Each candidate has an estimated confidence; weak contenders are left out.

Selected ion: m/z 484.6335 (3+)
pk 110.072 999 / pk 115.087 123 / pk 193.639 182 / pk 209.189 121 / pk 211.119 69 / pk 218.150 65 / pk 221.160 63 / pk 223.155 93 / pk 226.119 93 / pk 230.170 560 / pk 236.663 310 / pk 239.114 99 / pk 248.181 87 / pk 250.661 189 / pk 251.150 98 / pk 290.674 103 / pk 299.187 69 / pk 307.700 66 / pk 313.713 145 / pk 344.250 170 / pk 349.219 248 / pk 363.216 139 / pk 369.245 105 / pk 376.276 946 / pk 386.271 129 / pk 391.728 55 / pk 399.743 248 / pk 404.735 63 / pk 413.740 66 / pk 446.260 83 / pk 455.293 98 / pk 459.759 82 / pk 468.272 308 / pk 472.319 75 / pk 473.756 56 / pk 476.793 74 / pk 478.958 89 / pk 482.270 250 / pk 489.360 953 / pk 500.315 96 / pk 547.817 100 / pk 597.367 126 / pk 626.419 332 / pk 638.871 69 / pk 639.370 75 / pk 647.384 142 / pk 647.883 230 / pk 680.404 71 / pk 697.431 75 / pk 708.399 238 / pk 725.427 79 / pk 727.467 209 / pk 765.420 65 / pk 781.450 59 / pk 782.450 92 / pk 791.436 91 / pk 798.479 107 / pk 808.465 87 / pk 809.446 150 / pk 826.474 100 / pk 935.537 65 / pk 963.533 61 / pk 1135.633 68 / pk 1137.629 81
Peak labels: y1+ 376.276, y2+ 489.360, y3+ 626.419, y3++ 313.713, y4+ 727.467, y6++ 476.793, b1+ 386.271, b1++ 193.639, b2+ 500.315, b2++ 250.661, b3+ 597.367, b3++ 299.187, b4+ 725.427, b4++ 363.216, b5+ 826.474, b5++ 413.740, b6+ 963.533, b6++ 482.270, b3-NH3++ 290.674, b4-NH3+ 708.399, b5-H2O+ 808.465, b5-NH3+ 809.446, b5-H2O++ 404.735, b6-NH3++ 473.756, a2+ 472.319, a4+ 697.431, a5+ 798.479, a6+ 935.537, parent-NH3+++ 478.958, int TH-CO 211.119, int HL-CO 223.155, int PQ 226.119, int TH 239.114, int HL 251.150, imm(H) 110.072, cleaved tag 230.170
Proposed peptides:
  (tmt)-RNPQTHLK(tmt), 99%
Mods: a TMT 6/10/11-plex tag on the N-terminus and a TMT 6/10/11-plex tag on K8
Elemental formula: C58[13C]8H112N18[15N]2O16
Backbone bonds with an ion: 7 of 7
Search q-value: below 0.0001

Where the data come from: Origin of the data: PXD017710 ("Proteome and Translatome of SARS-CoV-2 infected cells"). Sample from Homo sapiens. Recorded for this sample: run type: fraction series; material: cells; fraction: 6. Digestion was done with trypsin. Fragment spectra were generated by HCD and measured on Q Exactive HF.